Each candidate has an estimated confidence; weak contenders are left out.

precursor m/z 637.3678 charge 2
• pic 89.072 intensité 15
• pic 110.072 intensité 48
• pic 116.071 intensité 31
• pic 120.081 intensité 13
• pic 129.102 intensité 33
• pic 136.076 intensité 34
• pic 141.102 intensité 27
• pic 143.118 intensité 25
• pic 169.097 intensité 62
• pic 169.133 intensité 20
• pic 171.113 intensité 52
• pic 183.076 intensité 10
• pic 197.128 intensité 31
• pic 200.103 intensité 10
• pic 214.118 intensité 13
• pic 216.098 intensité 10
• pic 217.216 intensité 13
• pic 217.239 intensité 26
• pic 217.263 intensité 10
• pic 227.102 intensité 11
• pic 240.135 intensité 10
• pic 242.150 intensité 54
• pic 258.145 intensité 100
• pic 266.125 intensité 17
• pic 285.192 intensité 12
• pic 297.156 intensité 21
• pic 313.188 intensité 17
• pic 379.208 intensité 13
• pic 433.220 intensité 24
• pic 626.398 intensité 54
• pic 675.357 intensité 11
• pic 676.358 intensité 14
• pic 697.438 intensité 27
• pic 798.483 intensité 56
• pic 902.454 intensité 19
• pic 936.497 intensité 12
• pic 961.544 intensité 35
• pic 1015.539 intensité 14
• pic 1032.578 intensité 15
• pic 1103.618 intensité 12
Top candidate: VAAAYTAPVAARL
Certainty: near certain, 99%
Error: +1.6 ppm
Share of listed intensity explained: 39%
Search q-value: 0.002
Order taken from the database: V1-A2, P8-L13
Peak annotations: 136.076 [imm(Y)]; 143.118 [a2]; 171.113 [b2]; 214.118 [AAA internal]; 242.150 [b3]; 285.192 [a4]; 313.188 [b4]; 626.398 [y6]; 697.438 [y7]; 798.483 [y8]; 961.544 [y9]; 1032.578 [y10]; 1103.618 [y11]

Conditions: Source species: Hermetia illucens. The study looks for antimicrobial peptides that black soldier fly larvae make when challenged with the sulfate-reducing bacterium Desulfovibrio vulgaris. Fifth-instar larvae injected with D. vulgaris were compared with untreated control larvae by peptidomics, and upregulated peptides were screened as antimicrobial candidates. Sample conditions: material: whole larvae; time: fifth-instar larvae, 24 h after challenge; treatment: untreated control; extract: 8 M urea lysate, ultrafiltration filtrate (peptides). Digestion enzyme: none used. MS/MS on Q Exactive HF-X, fragmentation by HCD.